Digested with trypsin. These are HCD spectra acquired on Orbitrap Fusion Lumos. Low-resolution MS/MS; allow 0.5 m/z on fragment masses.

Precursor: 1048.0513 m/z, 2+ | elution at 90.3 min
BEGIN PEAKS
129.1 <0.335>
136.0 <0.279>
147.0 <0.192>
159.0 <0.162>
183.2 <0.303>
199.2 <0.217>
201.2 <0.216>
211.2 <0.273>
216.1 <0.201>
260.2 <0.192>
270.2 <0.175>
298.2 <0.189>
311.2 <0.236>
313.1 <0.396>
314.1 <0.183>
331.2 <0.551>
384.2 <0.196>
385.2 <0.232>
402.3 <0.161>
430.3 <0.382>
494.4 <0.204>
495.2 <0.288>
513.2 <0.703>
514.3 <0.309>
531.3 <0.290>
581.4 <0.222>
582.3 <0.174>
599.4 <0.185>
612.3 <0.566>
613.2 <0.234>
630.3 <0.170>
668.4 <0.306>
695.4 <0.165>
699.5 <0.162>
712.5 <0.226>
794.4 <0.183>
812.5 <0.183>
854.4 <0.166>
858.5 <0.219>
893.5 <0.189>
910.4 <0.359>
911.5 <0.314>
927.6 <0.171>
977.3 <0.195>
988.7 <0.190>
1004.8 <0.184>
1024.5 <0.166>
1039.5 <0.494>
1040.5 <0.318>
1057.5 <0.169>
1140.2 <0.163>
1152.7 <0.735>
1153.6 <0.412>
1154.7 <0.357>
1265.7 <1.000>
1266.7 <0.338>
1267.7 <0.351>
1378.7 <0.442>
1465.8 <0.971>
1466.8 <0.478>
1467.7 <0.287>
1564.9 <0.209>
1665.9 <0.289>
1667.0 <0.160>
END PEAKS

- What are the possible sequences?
  * DSQVTVSIILENQSSSFLK | 99%

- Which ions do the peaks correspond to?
  y1: 147.0
y2: 260.2
y4: 494.4
y5: 581.4
y6: 668.4
y8: 910.4
y9: 1039.5
y10: 1152.7
y11: 1265.7
y12: 1378.7
y13: 1465.8
y14: 1564.9
y15: 1665.9
b3: 331.2
b4: 430.3
b5: 531.3
b6: 630.3
y1-H2O: 129.1
y8-NH3: 893.5
b3-H2O: 313.1
b5-H2O: 513.2
b6-H2O: 612.3
b7-H2O: 699.5
b8-H2O: 812.5
a4: 402.3
b5-H2O iso1: 514.3
b6-H2O iso1: 613.2
y9 iso1: 1040.5
y10 iso1: 1153.6
y11 iso1: 1266.7
y13 iso1: 1466.8
y15 iso1: 1667.0

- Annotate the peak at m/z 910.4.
  The peak at m/z 910.4 is y8: the last 8 residues (NQSSSFLK), charge 1+.